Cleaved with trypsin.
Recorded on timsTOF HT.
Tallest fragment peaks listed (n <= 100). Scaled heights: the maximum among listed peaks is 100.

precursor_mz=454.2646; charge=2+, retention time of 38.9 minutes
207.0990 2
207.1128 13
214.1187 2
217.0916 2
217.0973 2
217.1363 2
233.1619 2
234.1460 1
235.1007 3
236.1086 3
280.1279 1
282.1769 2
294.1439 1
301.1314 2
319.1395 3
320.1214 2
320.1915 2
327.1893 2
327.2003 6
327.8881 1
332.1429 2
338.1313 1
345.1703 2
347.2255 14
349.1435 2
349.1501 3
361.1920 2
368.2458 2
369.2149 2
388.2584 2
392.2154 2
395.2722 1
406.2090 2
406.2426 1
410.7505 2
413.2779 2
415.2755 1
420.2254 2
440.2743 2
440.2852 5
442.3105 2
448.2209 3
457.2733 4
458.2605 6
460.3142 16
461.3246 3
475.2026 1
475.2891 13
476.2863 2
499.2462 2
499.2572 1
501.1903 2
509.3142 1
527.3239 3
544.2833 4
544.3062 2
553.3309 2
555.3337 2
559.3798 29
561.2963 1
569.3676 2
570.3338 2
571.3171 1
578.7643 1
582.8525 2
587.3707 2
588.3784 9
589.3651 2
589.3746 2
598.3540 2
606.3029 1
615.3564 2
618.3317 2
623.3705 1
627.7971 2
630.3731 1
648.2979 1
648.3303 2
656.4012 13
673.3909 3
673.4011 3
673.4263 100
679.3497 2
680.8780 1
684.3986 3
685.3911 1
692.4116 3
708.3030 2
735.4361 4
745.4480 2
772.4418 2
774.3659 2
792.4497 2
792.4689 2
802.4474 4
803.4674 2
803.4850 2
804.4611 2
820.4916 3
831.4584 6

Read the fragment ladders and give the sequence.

The precursor sits at m/z 454.2646 with charge 2+, so the neutral mass is 906.515 Da.

Take water plus a proton (19.018) as the start and read the y series from the C-terminus:
y2 234.1460: +215.1282 = a gap that fits K + S (order open)
y3 347.2255: +113.0795 = L/I
y4 460.3142: +113.0887 = L/I
y5 559.3798: +99.0656 = V
y6 673.4263: +114.0465 = N
y7 820.4916: +147.0653 = F
Between the last y ion and the whole peptide (MH+): 87.03 = S

From a start of one proton (1.007), the b ions read from the N-terminal end:
b 349.1501: +348.1428 = a gap of unknown composition
b 448.2209: +99.0708 = V
b 561.2963: +113.0754 = L/I
From the final b ion to the whole peptide (MH+ minus water): 328.22 = a gap of unknown composition

That gives SFNVLL<215.1282>; these steps do not settle the rest. Leu and Ile weigh the same, so both are written L.

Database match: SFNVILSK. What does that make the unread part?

SK accounts for the 215.1282 gap (calc. 215.127).
Total: 906.517 Da calculated, 906.515 Da from the precursor.

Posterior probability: 0.99
Peaks accounted for:
a2: 207.11
internal NV: 214.12
b2-H2O: 217.10
y2: 234.15
internal NVI: 327.20
y3: 347.23
b3: 349.15
y7++: 410.75
internal VILS: 413.28
a4: 420.23
internal NVIL: 440.29
y4-H2O: 442.31
b4: 448.22
y4: 460.31
b5-NH3: 544.28
y5: 559.38
b5: 561.30
y6-NH3: 656.40
y6: 673.43
y7-NH3: 803.47
y7: 820.49